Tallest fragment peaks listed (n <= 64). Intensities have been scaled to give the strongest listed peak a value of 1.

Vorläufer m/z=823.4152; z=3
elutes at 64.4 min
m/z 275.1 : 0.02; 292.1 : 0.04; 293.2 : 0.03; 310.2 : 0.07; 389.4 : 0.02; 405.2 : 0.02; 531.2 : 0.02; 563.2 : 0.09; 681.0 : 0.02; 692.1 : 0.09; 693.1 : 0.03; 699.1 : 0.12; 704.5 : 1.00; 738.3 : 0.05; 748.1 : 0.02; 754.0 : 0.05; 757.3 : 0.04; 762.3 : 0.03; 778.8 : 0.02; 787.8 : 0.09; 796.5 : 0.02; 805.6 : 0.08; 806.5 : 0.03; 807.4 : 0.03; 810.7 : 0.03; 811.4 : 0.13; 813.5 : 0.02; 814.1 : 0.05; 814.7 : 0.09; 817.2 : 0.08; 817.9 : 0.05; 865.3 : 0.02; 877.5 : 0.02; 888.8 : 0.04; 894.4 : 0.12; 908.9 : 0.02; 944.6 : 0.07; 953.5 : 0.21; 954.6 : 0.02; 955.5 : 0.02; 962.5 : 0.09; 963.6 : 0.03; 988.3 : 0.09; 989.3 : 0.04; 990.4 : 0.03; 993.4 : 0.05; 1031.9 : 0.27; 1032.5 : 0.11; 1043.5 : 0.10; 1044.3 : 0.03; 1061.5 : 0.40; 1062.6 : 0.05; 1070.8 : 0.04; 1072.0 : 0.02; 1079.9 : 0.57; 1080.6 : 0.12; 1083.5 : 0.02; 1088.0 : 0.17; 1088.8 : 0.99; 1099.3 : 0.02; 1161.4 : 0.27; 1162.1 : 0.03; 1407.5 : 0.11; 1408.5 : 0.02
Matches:
#1 EGLKEYELVPGM[+15.9949]IVSDEPGVYK, probability 90%
Mods: oxidation on M12; Molecular formula: C111H174N24O37S; Theoretical neutral mass: 2467.2192 Da; Intensity explained: 54%; Bonds covered: 7 of 21; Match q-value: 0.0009; Observed mass: 2467.224 Da; Order taken from the database: E1-L8, P10-I13, S15-D16, P18-V20, Y21-K22
Fragment assignments:
310.2  y2
563.2  y5
692.1  y6
894.4  y8
993.4  y9
1407.5  y13
704.5  y13^2
754.0  y14^2
962.5  b8
1061.5  b9
531.2  b9^2
738.3  b13^2
787.8  b14^2
888.8  b16^2
953.5  b17^2
1079.9  b20^2
292.1  y2-H2O
1043.5  b9-H2O
1161.4  b21^2 or y21-H2O^2
693.1  y6 M+1
963.6  b8 M+1
1044.3  b9-H2O M+1
1062.6  b9 M+1
1408.5  y13 M+1

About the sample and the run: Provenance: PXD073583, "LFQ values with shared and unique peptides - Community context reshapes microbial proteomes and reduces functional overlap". Experimental condition: medium: YCFA medium. Peptides were produced with trypsin as the protease. The data were collected using CID fragmentation. Fragment tolerance: 0.5 m/z.